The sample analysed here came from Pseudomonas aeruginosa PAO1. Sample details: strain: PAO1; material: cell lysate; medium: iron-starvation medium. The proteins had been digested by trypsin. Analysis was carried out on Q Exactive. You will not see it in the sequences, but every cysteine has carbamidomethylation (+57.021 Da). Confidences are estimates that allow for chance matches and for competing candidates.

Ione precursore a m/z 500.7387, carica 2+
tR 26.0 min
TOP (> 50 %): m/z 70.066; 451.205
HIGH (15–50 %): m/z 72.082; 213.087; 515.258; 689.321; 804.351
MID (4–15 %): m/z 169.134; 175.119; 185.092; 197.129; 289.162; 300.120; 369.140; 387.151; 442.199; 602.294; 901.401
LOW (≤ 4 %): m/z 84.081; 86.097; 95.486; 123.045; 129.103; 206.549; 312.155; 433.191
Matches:
#1 VPDSSPENR: near certain
Chemical formula: C40H65N13O17
Mass error: +0.7 ppm
Bond coverage: 7 of 8
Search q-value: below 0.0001
From protein: Probable glutamine synthetase (spuB, Q9I6J3)
Protein positions: 338-346
Species: Pseudomonas aeruginosa
Precursor neutral mass: 999.463 Da
Fragment matches: 70.07 is imm(P); 72.08 is imm(V); 169.13 is a2; 175.12 is y1; 185.09 is internal-SP; 197.13 is b2; 213.09 is internal-PD; 289.16 is y2; 300.12 is internal-PDS; 312.16 is b3; 387.15 is internal-PDSS; 442.20 is y8-H2O^2; 451.21 is y8^2; 515.26 is y4; 602.29 is y5; 689.32 is y6; 804.35 is y7; 901.40 is y8